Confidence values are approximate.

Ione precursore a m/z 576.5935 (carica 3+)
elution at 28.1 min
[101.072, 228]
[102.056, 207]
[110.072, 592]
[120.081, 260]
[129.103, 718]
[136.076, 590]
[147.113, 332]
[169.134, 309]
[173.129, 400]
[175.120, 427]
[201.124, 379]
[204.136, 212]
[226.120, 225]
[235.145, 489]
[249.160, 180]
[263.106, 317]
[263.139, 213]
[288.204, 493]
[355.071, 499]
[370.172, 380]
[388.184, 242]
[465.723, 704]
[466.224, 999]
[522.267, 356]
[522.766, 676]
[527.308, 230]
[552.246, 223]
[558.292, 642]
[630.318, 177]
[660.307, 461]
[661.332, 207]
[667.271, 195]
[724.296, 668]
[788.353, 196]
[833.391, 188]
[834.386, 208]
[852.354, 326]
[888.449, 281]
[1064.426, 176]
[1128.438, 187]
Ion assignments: 175.120 y1, 552.246 y4, 667.271 y5, 724.296 y6, 852.354 y7, 1128.438 y9, 201.124 b2, 788.353 y7-CH4SO, 173.129 a2, 101.072 imm. Q, 102.056 imm. E
Interpretation: ISGGSVVEM(ox)QGDEM(ox)TR [probable]
Formula: C67H114N20O29S2
Theoretical neutral mass: 1726.7502 Da
Matched intensity: 23%
Bond coverage: 7 of 15
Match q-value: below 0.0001
Protein match: Isocitrate dehydrogenase [NADP] cytoplasmic (IDH1, O75874)
Taxon: Homo sapiens
Observed mass: 1726.759 Da
Stretches of unproven order: I1-S2, G3-V7, E8-M9, E13-T15

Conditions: Organism of origin: Homo sapiens. The sample: strain: U-2 OS; material: cells. The proteins underwent trypsin digestion. These are HCD spectra acquired on Q Exactive HF.